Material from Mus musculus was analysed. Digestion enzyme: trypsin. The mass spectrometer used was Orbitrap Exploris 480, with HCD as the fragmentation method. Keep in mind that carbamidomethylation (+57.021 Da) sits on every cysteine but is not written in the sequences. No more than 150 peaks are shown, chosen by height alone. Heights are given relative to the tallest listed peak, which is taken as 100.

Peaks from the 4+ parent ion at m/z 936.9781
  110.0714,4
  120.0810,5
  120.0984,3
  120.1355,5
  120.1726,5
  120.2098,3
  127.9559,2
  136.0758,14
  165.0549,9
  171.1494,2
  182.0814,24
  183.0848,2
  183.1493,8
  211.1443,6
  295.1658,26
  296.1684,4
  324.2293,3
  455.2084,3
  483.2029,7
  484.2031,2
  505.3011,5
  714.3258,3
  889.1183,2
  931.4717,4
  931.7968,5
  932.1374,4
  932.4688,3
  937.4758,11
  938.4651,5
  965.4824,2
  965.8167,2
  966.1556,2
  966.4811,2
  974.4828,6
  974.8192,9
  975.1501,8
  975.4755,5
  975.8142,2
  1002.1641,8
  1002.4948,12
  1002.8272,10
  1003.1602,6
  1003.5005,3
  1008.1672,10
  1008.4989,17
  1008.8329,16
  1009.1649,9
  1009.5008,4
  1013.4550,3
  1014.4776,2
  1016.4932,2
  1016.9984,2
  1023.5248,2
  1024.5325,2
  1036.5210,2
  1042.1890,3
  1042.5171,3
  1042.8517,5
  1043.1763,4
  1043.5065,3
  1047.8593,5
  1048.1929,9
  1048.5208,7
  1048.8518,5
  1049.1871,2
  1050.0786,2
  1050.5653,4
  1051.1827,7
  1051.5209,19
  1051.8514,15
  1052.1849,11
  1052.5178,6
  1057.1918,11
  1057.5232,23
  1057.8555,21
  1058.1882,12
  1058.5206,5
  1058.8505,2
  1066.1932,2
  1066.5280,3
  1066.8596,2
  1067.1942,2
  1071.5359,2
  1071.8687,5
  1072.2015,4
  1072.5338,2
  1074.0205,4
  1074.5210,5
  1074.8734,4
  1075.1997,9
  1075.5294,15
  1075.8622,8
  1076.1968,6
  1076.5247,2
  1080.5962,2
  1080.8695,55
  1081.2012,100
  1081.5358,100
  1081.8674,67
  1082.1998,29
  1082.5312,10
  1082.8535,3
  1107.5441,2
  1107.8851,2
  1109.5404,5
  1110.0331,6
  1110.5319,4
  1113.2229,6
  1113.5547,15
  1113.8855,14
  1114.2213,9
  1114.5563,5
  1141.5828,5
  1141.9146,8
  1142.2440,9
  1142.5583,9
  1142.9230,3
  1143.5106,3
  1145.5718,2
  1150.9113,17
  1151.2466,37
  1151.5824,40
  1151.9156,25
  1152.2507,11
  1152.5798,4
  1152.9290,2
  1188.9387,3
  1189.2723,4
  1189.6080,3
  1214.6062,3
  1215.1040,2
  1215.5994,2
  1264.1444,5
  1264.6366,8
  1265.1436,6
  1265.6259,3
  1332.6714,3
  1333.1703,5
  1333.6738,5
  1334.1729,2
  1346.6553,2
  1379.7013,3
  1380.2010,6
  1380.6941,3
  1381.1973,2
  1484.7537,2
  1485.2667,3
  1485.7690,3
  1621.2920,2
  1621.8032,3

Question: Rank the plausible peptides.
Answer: VMDHPGNYVEPTIVTGLAHDAPIVHQETFAPILY (0.99)

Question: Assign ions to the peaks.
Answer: 110.0714 H immonium | 120.0810 F immonium | 136.0758 Y immonium | 182.0814 y_1 | 183.0848 y_1 isotope | 183.1493 internal PI-CO | 211.1443 internal PI | 295.1658 y_2 | 296.1684 y_2 isotope | 324.2293 internal PIL | 455.2084 a_4 | 483.2029 b_4 | 484.2031 b_4 isotope | 505.3011 y_4 | 931.4717 b_26^3+ | 974.4828 b_27^3+ | 974.8192 b_27^3+ isotope | 975.1501 b_27^3+ 2nd isotope | 1008.1672 b_28^3+ | 1008.4989 b_28^3+ isotope | 1008.8329 b_28^3+ 2nd isotope | 1009.1649 b_28^3+ 3rd isotope | 1013.4550 b_9 | 1016.4932 b_19^2+ | 1016.9984 b_19^2+ isotope | 1057.1918 b_29^3+ | 1057.5232 b_29^3+ isotope | 1057.8555 b_29^3+ 2nd isotope | 1058.1882 b_29^3+ 3rd isotope | 1074.0205 b_20^2+ | 1074.5210 b_20^2+ isotope | 1080.8695 b_30^3+ | 1081.2012 b_30^3+ isotope | 1081.5358 b_30^3+ 2nd isotope | 1081.8674 b_30^3+ 3rd isotope | 1109.5404 b_21^2+ | 1110.0331 b_21^2+ isotope | 1110.5319 b_21^2+ 2nd isotope | 1113.2229 b_31^3+ | 1113.5547 b_31^3+ isotope | 1113.8855 b_31^3+ 2nd isotope | 1114.2213 b_31^3+ 3rd isotope | 1150.9113 b_32^3+ | 1151.2466 b_32^3+ isotope | 1151.5824 b_32^3+ 2nd isotope | 1151.9156 b_32^3+ 3rd isotope | 1214.6062 b_23^2+ | 1215.1040 b_23^2+ isotope | 1215.5994 b_23^2+ 2nd isotope | 1264.1444 b_24^2+ | 1264.6366 b_24^2+ isotope | 1265.1436 b_24^2+ 2nd isotope | 1332.6714 b_25^2+ | 1333.1703 b_25^2+ isotope | 1333.6738 b_25^2+ 2nd isotope | 1334.1729 b_25^2+ 3rd isotope

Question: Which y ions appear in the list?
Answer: y1, y2 and y4.

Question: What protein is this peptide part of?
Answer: Alpha-aminoadipic semialdehyde dehydrogenase (Aldh7a1, Q9DBF1), residues 401 to 434.